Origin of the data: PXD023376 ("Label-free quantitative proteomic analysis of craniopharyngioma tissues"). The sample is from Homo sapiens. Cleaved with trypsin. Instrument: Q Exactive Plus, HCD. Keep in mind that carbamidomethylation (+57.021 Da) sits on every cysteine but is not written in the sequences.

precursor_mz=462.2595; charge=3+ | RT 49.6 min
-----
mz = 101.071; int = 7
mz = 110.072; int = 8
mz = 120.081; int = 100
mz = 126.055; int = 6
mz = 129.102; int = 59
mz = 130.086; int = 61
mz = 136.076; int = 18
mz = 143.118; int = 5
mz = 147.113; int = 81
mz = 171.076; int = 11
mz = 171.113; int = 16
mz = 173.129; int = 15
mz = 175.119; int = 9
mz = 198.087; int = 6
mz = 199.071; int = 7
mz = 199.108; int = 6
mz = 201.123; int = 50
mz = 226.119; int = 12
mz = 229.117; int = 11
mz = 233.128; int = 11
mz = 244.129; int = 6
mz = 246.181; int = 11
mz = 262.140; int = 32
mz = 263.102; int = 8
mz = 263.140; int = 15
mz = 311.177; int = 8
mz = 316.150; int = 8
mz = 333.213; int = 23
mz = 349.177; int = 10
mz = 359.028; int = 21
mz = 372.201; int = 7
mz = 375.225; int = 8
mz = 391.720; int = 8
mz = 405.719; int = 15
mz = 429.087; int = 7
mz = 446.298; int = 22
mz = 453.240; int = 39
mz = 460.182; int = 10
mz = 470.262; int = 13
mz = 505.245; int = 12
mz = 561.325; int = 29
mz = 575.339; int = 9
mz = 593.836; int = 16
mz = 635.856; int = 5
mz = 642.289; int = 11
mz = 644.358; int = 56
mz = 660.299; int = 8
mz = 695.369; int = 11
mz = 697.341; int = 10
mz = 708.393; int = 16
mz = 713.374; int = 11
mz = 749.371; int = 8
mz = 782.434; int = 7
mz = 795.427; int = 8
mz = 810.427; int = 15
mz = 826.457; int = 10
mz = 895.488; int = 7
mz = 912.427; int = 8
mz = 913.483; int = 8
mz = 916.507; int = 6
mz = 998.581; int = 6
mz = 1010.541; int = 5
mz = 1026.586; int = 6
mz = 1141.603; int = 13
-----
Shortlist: {"PTNRPMLISLDK": "secure"}
PTMs: none; Formula: C60H105N17O18S; Error: +1.6 ppm; Share of listed intensity explained: 41%; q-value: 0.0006; Organism: Homo sapiens
Explained peaks:
m/z 129.102: y1-18
m/z 130.086: y1-17
m/z 147.113: y1
m/z 171.113: a2
m/z 199.108: b2
m/z 244.129: y2-18
m/z 262.140: y2
m/z 316.150: internal-SLD
m/z 349.177: b6^2
m/z 372.201: internal-TNR
m/z 375.225: y3
m/z 405.719: b7^2
m/z 575.339: y5
m/z 593.836: y10^2
m/z 644.358: y11^2
m/z 697.341: b6
m/z 782.434: a7
m/z 810.427: b7
m/z 916.507: y8
m/z 1010.541: b9